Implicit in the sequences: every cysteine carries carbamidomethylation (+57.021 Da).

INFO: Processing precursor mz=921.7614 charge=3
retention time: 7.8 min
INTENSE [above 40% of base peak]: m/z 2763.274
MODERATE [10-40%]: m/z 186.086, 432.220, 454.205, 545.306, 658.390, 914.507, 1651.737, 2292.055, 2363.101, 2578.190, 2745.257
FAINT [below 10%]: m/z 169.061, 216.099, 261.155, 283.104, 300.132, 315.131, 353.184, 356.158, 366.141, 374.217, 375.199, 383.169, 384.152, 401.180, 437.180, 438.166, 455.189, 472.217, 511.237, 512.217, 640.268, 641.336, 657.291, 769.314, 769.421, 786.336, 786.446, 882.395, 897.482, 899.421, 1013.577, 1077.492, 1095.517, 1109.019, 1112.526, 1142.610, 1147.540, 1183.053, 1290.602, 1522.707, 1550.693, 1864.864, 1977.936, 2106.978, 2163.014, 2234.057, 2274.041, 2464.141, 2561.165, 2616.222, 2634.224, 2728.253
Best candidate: QQGSAENALT(ph)LQQKGAFNS(ph)KEVVR [low]
Annotated peaks: 216.099 int(GSA) | 366.141 int(ALT(ph)) | 383.169 b4-H2O | 384.152 b4-NH3 | 401.180 b4 | 454.205 b5-H2O | 455.189 b5-NH3 | 472.217 b5 | 769.314 b8-NH3 | 786.336 b8 | 882.395 b9-NH3 | 899.421 b9 | 1112.526 y9-NH3 | 1864.864 y15 | 1977.936 y16 | 2163.014 y18 | 2274.041 y19-H2O | 2292.055 y19 | 2363.101 y20 | 2763.274 precursor

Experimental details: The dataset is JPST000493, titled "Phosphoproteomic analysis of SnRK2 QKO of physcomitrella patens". Recorded for this sample: organism: Physcomitrella patens. Digest: trypsin. The instrument was TripleTOF 5600.